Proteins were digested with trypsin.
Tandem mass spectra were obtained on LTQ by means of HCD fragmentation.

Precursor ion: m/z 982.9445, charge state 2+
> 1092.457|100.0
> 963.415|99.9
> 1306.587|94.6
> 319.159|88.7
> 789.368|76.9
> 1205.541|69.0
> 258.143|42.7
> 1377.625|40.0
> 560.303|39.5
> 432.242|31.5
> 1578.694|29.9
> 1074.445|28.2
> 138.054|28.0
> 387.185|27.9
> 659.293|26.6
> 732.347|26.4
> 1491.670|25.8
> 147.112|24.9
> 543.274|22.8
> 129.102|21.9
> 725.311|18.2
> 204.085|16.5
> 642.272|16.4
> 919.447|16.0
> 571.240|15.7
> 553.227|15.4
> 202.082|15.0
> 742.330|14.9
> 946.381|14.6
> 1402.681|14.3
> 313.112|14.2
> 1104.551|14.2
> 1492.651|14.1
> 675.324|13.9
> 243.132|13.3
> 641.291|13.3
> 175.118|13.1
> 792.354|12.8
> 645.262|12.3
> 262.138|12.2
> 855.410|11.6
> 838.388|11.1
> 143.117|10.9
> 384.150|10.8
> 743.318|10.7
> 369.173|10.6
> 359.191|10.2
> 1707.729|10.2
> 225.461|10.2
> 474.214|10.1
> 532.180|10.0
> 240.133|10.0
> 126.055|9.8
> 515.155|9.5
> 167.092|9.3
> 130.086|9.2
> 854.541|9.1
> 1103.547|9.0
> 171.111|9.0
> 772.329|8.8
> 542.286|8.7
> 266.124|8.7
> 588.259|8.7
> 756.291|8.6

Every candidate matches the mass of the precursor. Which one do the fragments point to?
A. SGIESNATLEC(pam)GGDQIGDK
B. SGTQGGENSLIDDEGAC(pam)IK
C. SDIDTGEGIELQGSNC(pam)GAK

A = SGIESNATLEC(pam)GGDQIGDK. In terms of matched b and y ions, the counts are 21 for A, 1 for B and 1 for C.

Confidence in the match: 0.90
Explained peaks: y1 +K at 147.112, y2 +D at 262.138, y3 +G at 319.159, y4 +I at 432.242, y5 +Q at 560.303, y6 +D at 675.324, y7 +G at 732.347, y8 +G at 789.368, y9 +C(pam) at 963.415, y10 +E at 1092.457, y11 +L at 1205.541, y12 +T at 1306.587, y13 +A at 1377.625, y14 +N at 1491.670, y15 +S at 1578.694, y16 +E at 1707.729, b3 +SGI at 258.143, b4 +E at 387.185, b5 +S at 474.214, b6 +N at 588.259, b7 +A at 659.293, y1-H2O at 129.102, y1-NH3 at 130.086, y5-H2O at 542.286, y5-NH3 at 543.274, y9-NH3 at 946.381, y10-H2O at 1074.445, b3-H2O at 240.133, b4-H2O at 369.173, b7-H2O at 641.291, b7-NH3 at 642.272, b8-H2O at 742.330, b8-NH3 at 743.318, b9-H2O at 855.410, a4 at 359.191, internal GI-CO at 143.117, internal GI at 171.111, internal SN at 202.082, internal IE at 243.132